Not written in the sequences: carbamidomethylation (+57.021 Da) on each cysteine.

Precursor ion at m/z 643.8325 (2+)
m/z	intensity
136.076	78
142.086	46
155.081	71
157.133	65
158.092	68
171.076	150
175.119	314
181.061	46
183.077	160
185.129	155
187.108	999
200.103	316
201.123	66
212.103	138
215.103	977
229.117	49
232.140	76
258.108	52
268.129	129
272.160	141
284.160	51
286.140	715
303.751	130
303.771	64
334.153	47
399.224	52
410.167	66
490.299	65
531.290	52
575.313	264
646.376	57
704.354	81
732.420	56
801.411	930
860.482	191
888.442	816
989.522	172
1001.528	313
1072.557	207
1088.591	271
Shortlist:
1. DVALSPETEVAR (secure, 99%)
Formula: C54H91N15O21; Monoisotopic mass: 1285.6514 Da; Matched intensity: 73%; Cleavages seen: 7 of 11; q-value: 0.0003; From protein: Microtubule-associated protein (MAP4, A0A3Q2LJQ0); Precursor neutral mass: 1285.650 Da; Order taken from the database: D1-V2, T8-A11
Fragment assignments: 157.133 = internal AL-CO | 158.092 = y1-NH3 | 175.119 = y1 | 185.129 = internal AL | 187.108 = a2 | 201.123 = internal LS | 215.103 = b2 | 229.117 = internal EV | 268.129 = b3-H2O | 272.160 = internal ALS | 286.140 = b3 | 399.224 = b4 | 575.313 = y5 | 704.354 = y6 | 801.411 = y7 | 888.442 = y8 | 1001.528 = y9 | 1072.557 = y10
Likely interfering peptide: AQVEQELTTLR [z=2] - 200.103 = b2 | 490.299 = y4 | 732.420 = y6 | 860.482 = y7 | 989.522 = y8 | 1088.591 = y9

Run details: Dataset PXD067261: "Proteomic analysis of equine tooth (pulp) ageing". The sample originates from Equus caballus. Conditions of this sample: material: dental pulp of cheek tooth; extract: guanidine hydrochloride extract. The protease here was trypsin. Acquisition instrument: Q Exactive HF.